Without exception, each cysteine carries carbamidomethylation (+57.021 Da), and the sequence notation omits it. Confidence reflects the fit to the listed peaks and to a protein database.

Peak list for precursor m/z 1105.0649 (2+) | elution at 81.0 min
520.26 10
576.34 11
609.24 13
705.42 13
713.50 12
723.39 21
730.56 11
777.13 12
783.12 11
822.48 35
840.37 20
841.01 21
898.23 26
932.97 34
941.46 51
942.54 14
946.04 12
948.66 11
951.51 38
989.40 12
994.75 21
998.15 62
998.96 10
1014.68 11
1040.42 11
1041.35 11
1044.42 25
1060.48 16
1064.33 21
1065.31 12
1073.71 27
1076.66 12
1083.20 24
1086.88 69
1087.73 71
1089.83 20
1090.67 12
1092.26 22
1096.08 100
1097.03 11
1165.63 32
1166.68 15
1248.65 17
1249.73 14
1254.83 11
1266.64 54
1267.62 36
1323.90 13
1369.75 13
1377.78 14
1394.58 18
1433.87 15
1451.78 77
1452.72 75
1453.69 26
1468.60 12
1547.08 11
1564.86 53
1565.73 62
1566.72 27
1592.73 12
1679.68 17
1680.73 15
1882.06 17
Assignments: 576.34 = y5 | 705.42 = y6-H2O | 723.39 = y6 | 783.12 = y14^2 | 822.48 = y7 | 840.37 = y15^2 | 898.23 = y16^2 | 941.46 = y17^2 | 946.04 = b17^2 | 951.51 = y8 | 998.15 = y18^2 | 1044.42 = b10 | 1096.08 = parent-H2O^2 | 1165.63 = y10 | 1166.68 = y10 isotope | 1248.65 = y11-H2O | 1249.73 = y11-H2O isotope | 1266.64 = y11 | 1267.62 = y11 isotope | 1369.75 = b13-H2O | 1451.78 = y13 | 1452.72 = y13 isotope | 1564.86 = y14 | 1565.73 = y14 isotope | 1882.06 = y17
Putative peptide: LTISDDLGQTTLEVFKEDGK
Estimated confidence: almost certain
Chemical formula: C96H157N23O36
Theoretical neutral mass: 2208.1162 Da
Share of listed intensity explained: 55%
Bonds covered: 13 of 19
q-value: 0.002
Protein match: Outer surface protein A (ospA, P0CL66)
Residues: 88-107
Residues the ladder does not order: L1-T2, G8-Q9, T11-L12, K16-E17, D18-K20

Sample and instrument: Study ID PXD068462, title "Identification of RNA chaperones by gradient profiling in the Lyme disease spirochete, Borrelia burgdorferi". Source organism: Borreliella burgdorferi. The sample: run type: fraction series; strain: B31-5A4; material: cell lysate; medium: BSK-II medium; extract: glycerol gradient 10-40% fraction; fraction: fraction 4. Digestion: trypsin. The instrument in this experiment was LTQ Orbitrap Velos; ions were fragmented by CID. Low-resolution MS/MS; allow 0.5 m/z on fragment masses.